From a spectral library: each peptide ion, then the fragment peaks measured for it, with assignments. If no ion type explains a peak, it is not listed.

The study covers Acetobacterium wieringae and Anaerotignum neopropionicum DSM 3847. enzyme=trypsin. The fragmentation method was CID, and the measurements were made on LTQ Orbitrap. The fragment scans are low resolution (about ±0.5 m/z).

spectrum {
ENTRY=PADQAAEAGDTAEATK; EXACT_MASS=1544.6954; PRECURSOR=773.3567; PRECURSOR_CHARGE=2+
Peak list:
m/z: 284.15; Int: 24 (b3)
m/z: 319.32; Int: 6 (y3)
m/z: 412.27; Int: 16 (b4)
m/z: 448.25; Int: 12 (y4)
m/z: 455.19; Int: 5 (a5)
m/z: 465.33; Int: 6 (b5-H2O)
m/z: 483.31; Int: 16 (b5)
m/z: 519.30; Int: 9 (y5)
m/z: 536.28; Int: 7 (b6-H2O)
m/z: 554.16; Int: 16 (b6)
m/z: 555.11; Int: 5 (b6 M+1)
m/z: 620.37; Int: 20 (y6)
m/z: 683.23; Int: 21 (b7)
m/z: 754.49; Int: 25 (b8)
m/z: 755.44; Int: 11 (b8 M+1)
m/z: 764.22; Int: 27 (prec-H2O(2+))
m/z: 792.45; Int: 55 (y8)
m/z: 793.55; Int: 24 (y8 M+1)
m/z: 863.39; Int: 81 (y9)
m/z: 864.32; Int: 12 (y9 M+1)
m/z: 926.14; Int: 19 (b10)
m/z: 974.52; Int: 8 (y10-H2O)
m/z: 992.39; Int: 47 (y10)
m/z: 993.30; Int: 12 (y10 M+1)
m/z: 1063.52; Int: 100 (y11)
m/z: 1080.48; Int: 3 (b12-H2O)
m/z: 1098.49; Int: 4 (b12)
m/z: 1116.60; Int: 6 (y12-H2O)
m/z: 1134.43; Int: 42 (y12)
m/z: 1135.39; Int: 5 (y12 M+1)
m/z: 1227.26; Int: 14 (b13)
m/z: 1245.53; Int: 4 (y13-NH3)
m/z: 1262.67; Int: 6 (y13)
m/z: 1280.59; Int: 4 (b14-H2O)
m/z: 1298.71; Int: 7 (b14)
m/z: 1377.40; Int: 14 (y14)
m/z: 1378.53; Int: 5 (y14 M+1)
m/z: 1399.59; Int: 6 (b15)
}
ID confidence: confident

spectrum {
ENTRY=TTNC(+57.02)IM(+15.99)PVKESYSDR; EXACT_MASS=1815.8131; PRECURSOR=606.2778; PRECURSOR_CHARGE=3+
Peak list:
m/z: 442.99; Int: 3 (y7(2+))
m/z: 540.58; Int: 12 (y4)
m/z: 670.90; Int: 11 (y11(2+))
m/z: 750.99; Int: 24 (y12(2+))
m/z: 756.71; Int: 3 (y6)
m/z: 799.32; Int: 8 (y13-H2O(2+))
m/z: 808.14; Int: 100 (y13(2+))
m/z: 822.06; Int: 2 (b14(2+))
}
ID confidence: confident

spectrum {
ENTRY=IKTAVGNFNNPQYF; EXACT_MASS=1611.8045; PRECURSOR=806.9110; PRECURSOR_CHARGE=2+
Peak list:
m/z: 329.29; Int: 22 (y2)
m/z: 513.51; Int: 17 (b5)
m/z: 554.19; Int: 47 (y4)
m/z: 642.98; Int: 18 (b12(2+))
m/z: 650.34; Int: 8 (y5-H2O)
m/z: 666.44; Int: 20 (b7-H2O)
m/z: 684.30; Int: 11 (b7)
m/z: 782.39; Int: 17 (y6)
m/z: 797.52; Int: 71 (prec-H2O(2+))
m/z: 831.29; Int: 10 (b8)
m/z: 929.39; Int: 27 (y7)
m/z: 945.48; Int: 7 (b9)
m/z: 1042.44; Int: 23 (b10-NH3)
m/z: 1059.45; Int: 100 (b10)
m/z: 1100.64; Int: 16 (y9)
m/z: 1156.73; Int: 6 (b11)
m/z: 1199.54; Int: 16 (y10)
m/z: 1266.67; Int: 6 (b12-H2O)
m/z: 1267.61; Int: 10 (b12-NH3)
m/z: 1270.54; Int: 7 (y11)
m/z: 1371.64; Int: 16 (y12)
m/z: 1447.66; Int: 8 (b13)
}
ID confidence: confident